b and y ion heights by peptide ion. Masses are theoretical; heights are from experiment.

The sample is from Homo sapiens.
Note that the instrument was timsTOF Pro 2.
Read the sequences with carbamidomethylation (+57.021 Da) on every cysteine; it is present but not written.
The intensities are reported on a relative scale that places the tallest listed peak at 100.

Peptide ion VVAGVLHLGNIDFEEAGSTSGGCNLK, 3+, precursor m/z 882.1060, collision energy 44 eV
327.203 32 b(4)
374.240 33 y(3)
426.271 47 b(5)
480.785 27 b(10)^2+
534.270 42 y(4)
539.355 26 b(6)
591.292 34 y(5)
594.840 86 b(12)^2+
648.313 43 y(6)
668.375 88 b(13)^2+
676.414 60 b(7)
728.822 53 y(14)^2+
732.896 100 b(14)^2+
735.345 87 y(7)
789.498 32 b(8)
797.417 74 b(15)^2+
832.936 53 b(16)^2+
836.393 32 y(8)
846.520 27 b(9)
861.446 56 b(17)^2+
923.425 63 y(9)
960.562 29 b(10)
980.447 51 y(10)
1051.484 33 y(11)
1053.481 39 y(20)^2+
1073.647 32 b(11)
1110.024 27 y(21)^2+
1180.526 33 y(12)
1188.068 49 y(23)^2+
1188.674 30 b(12)
1223.587 46 y(24)^2+
1273.121 45 y(25)^2+
1309.569 14 y(13)
1335.742 20 b(13)
1456.637 25 y(14)
1464.785 15 b(14)

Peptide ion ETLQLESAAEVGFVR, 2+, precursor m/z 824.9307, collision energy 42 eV
472.240 52 b(4)
577.346 28 y(5)
777.425 100 y(7)
801.399 58 b(7)
848.462 67 y(8)
935.495 46 y(9)
1064.537 37 y(10)
1177.621 17 y(11)
1305.680 14 y(12)

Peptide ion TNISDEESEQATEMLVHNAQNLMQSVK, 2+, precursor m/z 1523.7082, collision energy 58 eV
592.312 100 y(5)
660.284 66 b(6)
705.396 53 y(6)
947.498 9 y(8)
1018.535 37 y(9)
1204.496 8 b(11)

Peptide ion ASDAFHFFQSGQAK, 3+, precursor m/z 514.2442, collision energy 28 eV
274.103 48 b(3)
346.208 45 y(3)
403.230 47 y(4)
490.262 47 y(5)
525.262 52 y(9)^2+
598.796 56 y(10)^2+
618.321 42 y(6)
629.268 14 b(6)
634.315 49 y(11)^2+
691.828 75 y(12)^2+
735.344 100 y(13)^2+
765.389 96 y(7)
776.336 20 b(7)
912.457 65 y(8)
923.405 30 b(8)
1049.516 43 y(9)
1051.463 34 b(9)
1195.517 46 b(11)
1196.585 30 y(10)
1323.575 5 b(12)

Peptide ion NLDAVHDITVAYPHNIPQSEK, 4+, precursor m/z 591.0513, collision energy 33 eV
363.187 62 y(3)
476.746 77 y(8)^2+
525.272 69 y(9)^2+
588.299 100 y(5)
606.804 74 y(10)^2+
642.323 62 y(11)^2+
701.383 47 y(6)
742.381 71 y(13)^2+
798.923 59 y(14)^2+
815.426 58 y(7)
856.436 52 y(15)^2+
878.437 41 b(8)
924.966 45 y(16)^2+
952.485 51 y(8)
979.484 78 b(9)
1049.537 33 y(9)
1067.532 30 y(19)^2+
1212.601 35 y(10)
1283.638 28 y(11)

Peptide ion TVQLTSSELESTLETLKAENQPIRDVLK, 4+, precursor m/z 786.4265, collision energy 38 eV
329.182 100 b(3)
359.265 27 y(3)
442.266 29 b(4)
543.314 31 b(5)
630.346 19 b(6)
630.393 31 y(5)
641.859 27 y(11)^2+
705.907 28 y(12)^2+
717.378 15 b(7)
762.449 30 y(13)^2+
812.973 11 y(14)^2+
840.530 24 y(7)
846.420 9 b(8)
877.494 63 y(15)^2+
934.036 27 y(16)^2+
959.504 17 b(9)
984.560 71 y(17)^2+
1028.076 77 y(18)^2+
1082.632 16 y(9)
1088.055 34 b(20)^2+
1088.547 23 b(10)
1092.597 30 y(19)^2+
1149.139 46 y(20)^2+
1200.611 3 b(22)^2+
1211.674 45 y(10)
1213.661 34 y(21)^2+
1257.153 57 b(23)^2+
1257.177 27 y(22)^2+
1282.711 12 y(11)
1300.693 28 y(23)^2+
1335.203 29 b(24)^2+
1351.216 34 y(24)^2+

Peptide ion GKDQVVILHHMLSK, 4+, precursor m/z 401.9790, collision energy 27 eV
301.151 16 b(3)
347.229 62 y(3)
376.697 60 y(6)^2+
429.209 41 b(4)
433.239 59 y(7)^2+
478.269 44 y(4)
489.781 41 y(8)^2+
528.278 55 b(5)
539.315 26 y(9)^2+
615.328 100 y(5)
627.346 29 b(6)
752.387 32 y(6)
865.471 80 y(7)